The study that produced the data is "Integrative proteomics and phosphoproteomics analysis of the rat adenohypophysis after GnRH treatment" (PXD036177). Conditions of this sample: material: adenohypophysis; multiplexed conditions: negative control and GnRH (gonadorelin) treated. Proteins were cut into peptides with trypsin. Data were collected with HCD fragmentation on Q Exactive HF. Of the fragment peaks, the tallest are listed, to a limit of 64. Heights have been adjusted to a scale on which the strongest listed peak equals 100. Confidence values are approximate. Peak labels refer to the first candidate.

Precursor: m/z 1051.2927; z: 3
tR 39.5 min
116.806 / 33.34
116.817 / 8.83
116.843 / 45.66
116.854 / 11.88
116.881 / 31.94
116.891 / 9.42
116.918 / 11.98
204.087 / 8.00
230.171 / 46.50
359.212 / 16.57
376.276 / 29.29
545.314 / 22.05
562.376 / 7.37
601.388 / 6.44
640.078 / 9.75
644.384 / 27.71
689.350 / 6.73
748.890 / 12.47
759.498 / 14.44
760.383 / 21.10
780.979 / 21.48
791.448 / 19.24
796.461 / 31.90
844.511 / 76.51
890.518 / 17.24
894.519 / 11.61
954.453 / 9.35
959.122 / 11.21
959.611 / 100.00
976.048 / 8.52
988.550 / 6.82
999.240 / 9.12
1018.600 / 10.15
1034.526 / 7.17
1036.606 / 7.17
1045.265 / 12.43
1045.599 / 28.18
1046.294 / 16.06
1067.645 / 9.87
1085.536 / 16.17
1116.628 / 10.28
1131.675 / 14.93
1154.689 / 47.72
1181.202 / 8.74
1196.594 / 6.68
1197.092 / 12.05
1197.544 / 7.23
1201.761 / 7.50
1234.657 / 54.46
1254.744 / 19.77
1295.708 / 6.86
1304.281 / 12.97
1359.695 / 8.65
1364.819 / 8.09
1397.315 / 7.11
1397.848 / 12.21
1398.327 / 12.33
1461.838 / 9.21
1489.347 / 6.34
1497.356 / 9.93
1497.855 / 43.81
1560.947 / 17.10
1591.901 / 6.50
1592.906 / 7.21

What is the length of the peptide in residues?
It contains 20 residues.

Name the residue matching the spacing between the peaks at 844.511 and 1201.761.
The spacing of 357.250 matches lysine (K) with a TMT 6/10/11-plex tag, whose residue mass is 357.258.

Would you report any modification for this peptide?
The answer is yes: a TMT 6/10/11-plex tag on the N-terminus, a TMT 6/10/11-plex tag on K10, a TMT 6/10/11-plex tag on K14 and a TMT 6/10/11-plex tag on K20.

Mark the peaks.
376.276 = y1 +K[TMT6plex]; 562.376 = y3 +SV; 844.511 = y6 +PGQ; 1201.761 = y7 +K[TMT6plex]; 601.388 = y7^2; 1364.819 = y8 +Y; 1560.947 = y10 +PV; 780.979 = y10^2; 959.611 = y11^2 +K[TMT6plex]; 1067.645 = y13^2 +TD; 1131.675 = y14^2 +Q; 1181.202 = y15^2 +V; 1254.744 = y16^2 +F; 1304.281 = y17^2 +V; 1397.315 = y19^2 +SV; 359.212 = b1 +[TMT6plex]-E; 545.314 = b3 +SV; 644.384 = b4 +V; 791.448 = b5 +F; 890.518 = b6 +V; 1234.657 = b9 +QTD; 1591.901 = b10 +K[TMT6plex]; 796.461 = b10^2; 894.519 = b12^2 +PV; 976.048 = b13^2 +Y; 1154.689 = b14^2 +K[TMT6plex]; 1045.599 = parent-NH3^3; 230.171 = whole tag; 1592.906 = b10 13C

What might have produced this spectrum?
[TMT6plex]-ESVVFVQTDK[TMT6plex]PVYK[TMT6plex]PGQSVK[TMT6plex] [0.99]

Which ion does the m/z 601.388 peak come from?
m/z 601.388 is assigned as y7^2, that is, the last 7 residues (KPGQSVK), charge 2+.